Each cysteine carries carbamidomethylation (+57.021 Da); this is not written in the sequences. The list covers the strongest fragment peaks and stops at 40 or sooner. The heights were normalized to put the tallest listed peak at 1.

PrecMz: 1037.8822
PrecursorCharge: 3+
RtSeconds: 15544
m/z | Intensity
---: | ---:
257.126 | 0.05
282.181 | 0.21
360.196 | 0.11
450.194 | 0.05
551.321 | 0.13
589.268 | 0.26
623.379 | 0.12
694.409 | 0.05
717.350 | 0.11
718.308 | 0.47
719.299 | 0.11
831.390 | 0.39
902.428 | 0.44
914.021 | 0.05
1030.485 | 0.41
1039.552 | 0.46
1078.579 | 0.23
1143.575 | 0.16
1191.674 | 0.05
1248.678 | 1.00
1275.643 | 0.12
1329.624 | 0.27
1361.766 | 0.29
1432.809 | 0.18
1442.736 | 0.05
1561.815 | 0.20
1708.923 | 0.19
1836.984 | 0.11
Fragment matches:
mz,ion
282.181,LAP internal
360.196,y3+
450.194,b4+
589.268,y5+
718.308,y6+
831.390,y7+
902.428,y8+
1030.485,y9+
1143.575,y10+
1275.643,b13+
1329.624,y12+
1442.736,y13+
1836.984,y17+
Hits:
1. YTNAVAALDTALAPLALLDALQAIENDQGR	probable
Modifications: none
Calculated monoisotopic mass: 3110.6248 Da
Intensity explained: 49%
Cleavages seen: 11 of 29
Precursor neutral mass: 3110.625 Da
Order not shown by the fragments: Y1-A4, V5-A13, P14-L17, D19-A20, N26-D27, Q28-R30

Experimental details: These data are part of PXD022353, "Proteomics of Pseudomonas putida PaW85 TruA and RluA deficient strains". The material is from Pseudomonas putida KT2440. The sample: strain: PaW85 (KT2440 isogenic); material: whole cells; genotype: truA deletion; medium: M9 glucose + casamino acids; time: mid-log phase. enzyme=trypsin. Data acquired on LTQ Orbitrap XL.